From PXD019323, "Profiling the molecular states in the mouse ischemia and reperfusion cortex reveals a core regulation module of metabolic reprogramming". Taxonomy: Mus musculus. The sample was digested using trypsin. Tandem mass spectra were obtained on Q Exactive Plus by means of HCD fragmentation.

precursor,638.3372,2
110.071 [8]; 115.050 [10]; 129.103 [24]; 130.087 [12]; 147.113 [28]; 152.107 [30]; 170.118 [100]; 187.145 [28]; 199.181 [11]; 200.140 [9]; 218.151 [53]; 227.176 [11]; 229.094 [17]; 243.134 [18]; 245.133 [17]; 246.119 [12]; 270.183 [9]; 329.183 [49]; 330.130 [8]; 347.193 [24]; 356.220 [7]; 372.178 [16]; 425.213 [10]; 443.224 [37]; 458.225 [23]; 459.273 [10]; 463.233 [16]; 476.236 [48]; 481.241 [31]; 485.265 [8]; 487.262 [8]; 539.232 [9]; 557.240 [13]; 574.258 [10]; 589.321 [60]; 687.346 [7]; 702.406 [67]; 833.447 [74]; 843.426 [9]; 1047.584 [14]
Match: GGNK[hydroxyisobutyryl]MIIEEAK [0.90]
PTMs: hydroxyisobutyrylation on K4
Chemical formula: C54H94N14O19S
Calculated monoisotopic mass: 1274.6540 Da
Matched intensity: 72%
Bond coverage: 9 of 10
Species: Mus musculus
Order not fixed by the main ion series: none
Ions assigned: 115.050 b2, 129.103 y1-H2O, 130.087 y1-NH3, 147.113 y1, 199.181 int. II-CO, 200.140 y2-H2O, 218.151 y2, 227.176 int. II, 229.094 b3, 243.134 int. IE, 245.133 int. MI, 329.183 y3-H2O, 330.130 int. EEA, 347.193 y3, 356.220 int. IIE, 372.178 int. IEE, 425.213 b4-H2O, 443.224 b4, 458.225 y4-H2O, 476.236 y4, 485.265 int. IIEE, 487.262 int. MIIE, 557.240 b5-NH3, 589.321 y5, 687.346 b6, 702.406 y6, 833.447 y7, 1047.584 y8